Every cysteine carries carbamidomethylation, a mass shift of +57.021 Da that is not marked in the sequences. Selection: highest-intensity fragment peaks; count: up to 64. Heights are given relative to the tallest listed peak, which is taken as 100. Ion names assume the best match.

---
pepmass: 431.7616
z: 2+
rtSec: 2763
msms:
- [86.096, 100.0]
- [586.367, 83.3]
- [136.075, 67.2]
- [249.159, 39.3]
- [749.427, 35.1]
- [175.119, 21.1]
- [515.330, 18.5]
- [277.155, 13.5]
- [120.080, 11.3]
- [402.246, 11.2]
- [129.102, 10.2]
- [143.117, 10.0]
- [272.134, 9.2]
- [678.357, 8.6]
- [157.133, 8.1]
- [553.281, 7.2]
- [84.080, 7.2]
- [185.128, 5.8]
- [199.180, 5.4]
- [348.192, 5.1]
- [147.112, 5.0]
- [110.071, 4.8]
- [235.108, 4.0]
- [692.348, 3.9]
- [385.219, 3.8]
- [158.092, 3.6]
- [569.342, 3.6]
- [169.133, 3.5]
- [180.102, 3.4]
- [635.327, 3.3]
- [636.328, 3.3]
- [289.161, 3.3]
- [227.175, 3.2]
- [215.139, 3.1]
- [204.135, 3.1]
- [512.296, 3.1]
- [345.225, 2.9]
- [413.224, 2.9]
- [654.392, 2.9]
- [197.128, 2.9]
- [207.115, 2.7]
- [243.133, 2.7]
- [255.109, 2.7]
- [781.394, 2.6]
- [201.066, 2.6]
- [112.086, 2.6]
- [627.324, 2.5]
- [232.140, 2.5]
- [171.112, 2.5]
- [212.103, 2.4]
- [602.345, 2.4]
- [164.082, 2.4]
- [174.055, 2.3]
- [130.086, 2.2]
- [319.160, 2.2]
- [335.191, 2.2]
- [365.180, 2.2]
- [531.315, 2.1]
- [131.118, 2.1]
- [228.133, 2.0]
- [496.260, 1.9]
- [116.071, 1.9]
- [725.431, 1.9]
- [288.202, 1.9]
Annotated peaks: Imm-L/I = 86.096 | y5 = 586.367 | Imm-Y = 136.075 | a2 = 249.159 | y6 = 749.427 | y1 = 175.119 | y4 = 515.330 | b2 = 277.155 | y3 = 402.246 | y2-NH3 = 272.134 | internal-AL-CO = 157.133 | internal-AL = 185.128 | internal-LI-CO = 199.180 | b3 = 348.192 | internal-YA = 235.108 | y3-NH3 = 385.219 | y1-NH3 = 158.092 | y5-NH3 = 569.342 | y2 = 289.161 | internal-LI = 227.175 | Imm-R-NH3 = 112.086 | internal-IN = 228.133
Potential peptides:
1. LYALINR, 99%
Elemental formula: C40H67N11O10
Mass error: +1.6 ppm
Share of listed intensity explained: 75%
Cleavages seen: 6 of 6
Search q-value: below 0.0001

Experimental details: The biological material was derived from Toxoplasma gondii ME49. Sample conditions: strain: ME49; extract: in-gel tryptic digest. Digestion enzyme: trypsin. Mass spectrometer: Orbitrap Eclipse.